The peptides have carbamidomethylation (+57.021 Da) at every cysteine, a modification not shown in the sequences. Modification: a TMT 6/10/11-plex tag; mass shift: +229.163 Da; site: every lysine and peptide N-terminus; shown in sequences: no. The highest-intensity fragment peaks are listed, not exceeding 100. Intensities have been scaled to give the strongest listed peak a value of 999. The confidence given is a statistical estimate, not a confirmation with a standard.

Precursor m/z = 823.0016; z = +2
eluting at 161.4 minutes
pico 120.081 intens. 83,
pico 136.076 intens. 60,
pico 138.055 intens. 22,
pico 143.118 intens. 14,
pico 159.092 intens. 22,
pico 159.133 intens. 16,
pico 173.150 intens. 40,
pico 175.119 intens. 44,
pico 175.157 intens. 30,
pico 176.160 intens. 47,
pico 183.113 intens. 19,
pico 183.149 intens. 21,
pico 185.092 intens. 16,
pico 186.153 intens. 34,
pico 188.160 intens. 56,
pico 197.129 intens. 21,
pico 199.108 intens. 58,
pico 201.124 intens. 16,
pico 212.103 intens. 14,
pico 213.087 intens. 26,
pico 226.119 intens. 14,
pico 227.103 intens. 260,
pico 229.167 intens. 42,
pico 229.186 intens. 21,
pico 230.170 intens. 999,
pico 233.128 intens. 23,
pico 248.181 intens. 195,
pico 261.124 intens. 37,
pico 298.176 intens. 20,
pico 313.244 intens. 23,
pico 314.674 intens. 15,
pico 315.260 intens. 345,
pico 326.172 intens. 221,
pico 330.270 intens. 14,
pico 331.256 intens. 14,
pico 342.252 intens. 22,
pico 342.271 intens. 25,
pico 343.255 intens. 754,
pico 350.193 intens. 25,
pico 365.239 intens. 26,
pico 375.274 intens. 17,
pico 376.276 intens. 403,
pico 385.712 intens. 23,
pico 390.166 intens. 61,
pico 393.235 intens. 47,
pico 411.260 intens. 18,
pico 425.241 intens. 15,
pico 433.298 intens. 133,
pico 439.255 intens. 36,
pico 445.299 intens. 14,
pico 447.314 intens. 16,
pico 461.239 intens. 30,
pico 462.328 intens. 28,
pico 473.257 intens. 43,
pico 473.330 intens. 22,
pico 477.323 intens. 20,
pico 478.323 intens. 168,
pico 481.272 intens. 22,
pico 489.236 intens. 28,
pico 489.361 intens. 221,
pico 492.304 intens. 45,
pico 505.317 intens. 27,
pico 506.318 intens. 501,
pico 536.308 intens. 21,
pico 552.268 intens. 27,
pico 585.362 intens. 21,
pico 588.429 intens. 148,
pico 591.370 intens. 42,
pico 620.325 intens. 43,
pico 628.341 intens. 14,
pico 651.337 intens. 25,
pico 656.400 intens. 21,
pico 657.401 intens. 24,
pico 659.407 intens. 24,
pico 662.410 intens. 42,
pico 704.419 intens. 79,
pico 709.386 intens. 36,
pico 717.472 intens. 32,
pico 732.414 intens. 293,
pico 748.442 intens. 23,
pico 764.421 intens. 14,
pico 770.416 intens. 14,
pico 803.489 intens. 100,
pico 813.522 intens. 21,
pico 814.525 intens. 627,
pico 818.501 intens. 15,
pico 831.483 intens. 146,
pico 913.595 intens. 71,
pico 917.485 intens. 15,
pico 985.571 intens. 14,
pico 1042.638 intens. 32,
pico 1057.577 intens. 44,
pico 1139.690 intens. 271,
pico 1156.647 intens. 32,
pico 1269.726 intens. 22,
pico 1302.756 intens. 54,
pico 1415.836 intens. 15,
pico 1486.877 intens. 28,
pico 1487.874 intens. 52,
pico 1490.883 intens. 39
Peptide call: LYPEVPEVLK (confidence 99%)
Modified residues: only the fixed ones
Theoretical neutral mass: 1643.9904 Da
Explained intensity: 76%
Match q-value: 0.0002
Organism: Homo sapiens
Neutral mass: 1643.989 Da
Order not fixed by the main ion series: none
Peak annotations: y1 376.276 | y2 489.361 | y3 588.429 | y4 717.472 | y5 814.525 | y6 913.595 | y7 1042.638 | y8 1139.690 | y9 1302.756 | b1 343.255 | b2 506.318 | b4 732.414 | b5 831.483 | b7 1057.577 | b8 1156.647 | b9 1269.726 | b3-H2O 585.362 | a1 315.260 | a2 478.323 | a4 704.419 | a5 803.489 | int. VP 197.129 | int. PE-CO 199.108 | int. PE 227.103 | int. YP-CO 233.128 | int. YP 261.124 | int. PEV 326.172 | int. YPE 390.166 | int. VPEV 425.241 | int. PEVL 439.255 | int. YPEV 489.236 | int. PEVPE 552.268 | int. PEVPEV 651.337 | Y immonium 136.076 | tag ion 230.170

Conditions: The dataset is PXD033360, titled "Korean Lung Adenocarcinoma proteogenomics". Origin (species): Homo sapiens. The sample: material: lung tissue; clinical group: never-smoker lung adenocarcinoma without EGFR or ALK alteration; extract: tryptic peptides, high-pH reversed-phase fraction, global proteome; fraction: 1. The peptides come from proteins digested with trypsin. Data were collected with HCD fragmentation on Q Exactive.